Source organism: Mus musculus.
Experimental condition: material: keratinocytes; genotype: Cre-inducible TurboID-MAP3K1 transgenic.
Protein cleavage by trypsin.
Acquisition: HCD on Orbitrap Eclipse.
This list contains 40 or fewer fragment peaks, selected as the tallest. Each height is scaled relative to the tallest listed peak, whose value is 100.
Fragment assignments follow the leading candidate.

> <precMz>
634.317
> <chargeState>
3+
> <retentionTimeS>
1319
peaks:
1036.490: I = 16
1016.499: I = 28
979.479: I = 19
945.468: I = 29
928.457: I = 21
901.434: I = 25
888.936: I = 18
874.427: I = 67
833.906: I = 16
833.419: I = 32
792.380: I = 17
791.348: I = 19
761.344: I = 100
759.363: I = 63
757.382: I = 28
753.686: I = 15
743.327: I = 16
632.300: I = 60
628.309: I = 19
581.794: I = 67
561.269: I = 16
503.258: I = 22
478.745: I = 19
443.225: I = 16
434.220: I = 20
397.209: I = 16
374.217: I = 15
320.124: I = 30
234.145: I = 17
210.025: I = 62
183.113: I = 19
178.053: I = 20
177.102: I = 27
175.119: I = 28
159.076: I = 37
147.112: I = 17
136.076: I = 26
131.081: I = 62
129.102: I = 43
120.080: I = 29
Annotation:
y1+: 175.119
y3+: 374.217
b7-H2O++: 434.220
b7++: 443.225
b8++: 478.745
y4+: 503.258
precursor-H2O+++: 628.309
y5+: 632.300
y6-H2O+: 743.327
b6+: 757.382
y6+: 761.344
y7+: 874.427
y15++: 901.434
y8+: 945.468
y9+: 1016.499
Proposed sequence: VDEREKQAALEEEQAR (0.99)
Modifications: none | Bonds covered: 10 of 15 | Neutral mass: 1899.929 Da | Residues whose order the peaks leave open: D2-K6, Q14-A15